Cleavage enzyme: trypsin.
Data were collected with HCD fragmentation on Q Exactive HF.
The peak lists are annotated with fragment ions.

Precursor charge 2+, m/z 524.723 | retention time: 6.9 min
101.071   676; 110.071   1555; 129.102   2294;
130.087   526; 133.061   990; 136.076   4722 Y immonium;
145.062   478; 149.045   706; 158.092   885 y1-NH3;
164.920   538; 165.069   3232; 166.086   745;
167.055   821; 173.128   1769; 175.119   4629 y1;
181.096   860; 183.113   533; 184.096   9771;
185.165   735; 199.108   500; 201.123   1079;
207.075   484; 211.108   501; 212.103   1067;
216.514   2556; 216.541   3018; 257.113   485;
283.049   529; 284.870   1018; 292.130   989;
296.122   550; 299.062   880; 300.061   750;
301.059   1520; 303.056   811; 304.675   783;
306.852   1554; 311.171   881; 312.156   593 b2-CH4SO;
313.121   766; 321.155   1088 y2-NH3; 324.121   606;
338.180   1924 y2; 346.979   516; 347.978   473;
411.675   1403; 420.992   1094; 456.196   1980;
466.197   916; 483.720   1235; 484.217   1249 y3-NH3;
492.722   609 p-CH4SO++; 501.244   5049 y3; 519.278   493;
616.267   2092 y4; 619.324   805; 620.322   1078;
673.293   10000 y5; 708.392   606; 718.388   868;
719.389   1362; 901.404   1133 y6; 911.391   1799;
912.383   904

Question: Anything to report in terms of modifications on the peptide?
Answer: Yes, namely oxidation on M1 and succinylation on K2.

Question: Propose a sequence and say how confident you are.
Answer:
#1 M(ox)K(succ)GDYYR, probability 0.99